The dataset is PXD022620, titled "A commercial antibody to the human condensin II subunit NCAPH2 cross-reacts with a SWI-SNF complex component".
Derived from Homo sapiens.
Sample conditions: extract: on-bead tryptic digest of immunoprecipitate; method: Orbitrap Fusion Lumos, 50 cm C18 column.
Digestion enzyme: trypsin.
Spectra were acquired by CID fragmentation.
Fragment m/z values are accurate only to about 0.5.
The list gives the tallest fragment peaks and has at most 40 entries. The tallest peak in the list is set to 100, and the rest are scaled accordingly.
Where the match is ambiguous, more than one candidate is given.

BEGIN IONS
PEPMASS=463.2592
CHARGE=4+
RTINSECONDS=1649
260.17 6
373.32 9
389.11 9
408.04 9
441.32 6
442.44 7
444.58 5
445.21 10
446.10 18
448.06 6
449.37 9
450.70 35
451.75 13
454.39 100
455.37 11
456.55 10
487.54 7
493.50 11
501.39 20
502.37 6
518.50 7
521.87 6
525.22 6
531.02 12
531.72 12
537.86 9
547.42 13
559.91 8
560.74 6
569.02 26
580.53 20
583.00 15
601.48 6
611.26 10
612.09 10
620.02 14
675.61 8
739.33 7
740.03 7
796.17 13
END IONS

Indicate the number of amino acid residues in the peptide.
A total of 16 residues.

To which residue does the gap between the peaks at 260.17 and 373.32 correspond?
Gap of 113.15 observed, consistent with residue mass 113.08 for leucine or isoleucine (L/I).

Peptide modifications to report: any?
No modification to report.

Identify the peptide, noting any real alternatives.
IIDRIHGTEEGQQILK (confidence 99%)

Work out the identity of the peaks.
- 260.17: y_2
- 373.32: y_3
- 389.11: b_10^3+
- 450.70: b_12^3+
- 493.50: b_13^3+
- 501.39: y_4
- 502.37: y_4 13C
- 518.50: b_9^2+
- 583.00: b_10^2+
- 675.61: b_12^2+
- 739.33: b_13^2+
- 796.17: b_14^2+

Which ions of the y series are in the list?
y2, y3 and y4.

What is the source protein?
Nuclear mitotic apparatus protein 1 (NUMA1, Q14980), residues 39 to 54.